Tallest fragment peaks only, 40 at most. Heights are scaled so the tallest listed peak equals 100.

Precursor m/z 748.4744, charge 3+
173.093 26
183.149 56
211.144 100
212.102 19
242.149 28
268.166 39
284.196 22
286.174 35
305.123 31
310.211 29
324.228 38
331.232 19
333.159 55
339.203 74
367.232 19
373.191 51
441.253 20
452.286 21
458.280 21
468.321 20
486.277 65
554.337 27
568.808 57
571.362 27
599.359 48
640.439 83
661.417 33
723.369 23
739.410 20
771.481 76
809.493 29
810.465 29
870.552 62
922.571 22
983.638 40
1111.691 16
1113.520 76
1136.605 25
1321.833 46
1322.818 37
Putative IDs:
1. LGLMAIPLIPLQLVMPLVIAK [0.99]
Calculated monoisotopic mass: 2242.3925 Da | Matched intensity: 54% | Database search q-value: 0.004 | Protein match: Acetyl-coenzyme A transporter 1 (PSYICH_LOCUS9192, A0A9P0CXT5) | Position in protein: 313-333 | Precursor neutral mass: 2242.401 Da | Order taken from the database: L1-L3, M4-A5, P7-L8, P10-L11, P16-V18, I19-K21
Fragment ions: 284.196: b3, 310.211: internal PLV, 324.228: internal IPL, 331.232: y3, 339.203: internal PLQ, 373.191: internal GLMA, 441.253: internal LVMP, 452.286: internal IPLQ, 458.280: a5, 486.277: b5, 571.362: a6, 599.359: b6, 640.439: y6, 661.417: y12^2, 771.481: y7, 809.493: b8, 870.552: y8, 922.571: b9, 983.638: y9, 1111.691: y10, 1321.833: y12

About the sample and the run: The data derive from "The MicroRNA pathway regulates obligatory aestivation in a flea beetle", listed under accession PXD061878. The origin of the sample is Psylliodes chrysocephalus. Conditions of this sample: material: whole body, adult females (pool of 4). The digestion used trypsin. Recorded with HCD fragmentation (instrument: Q Exactive).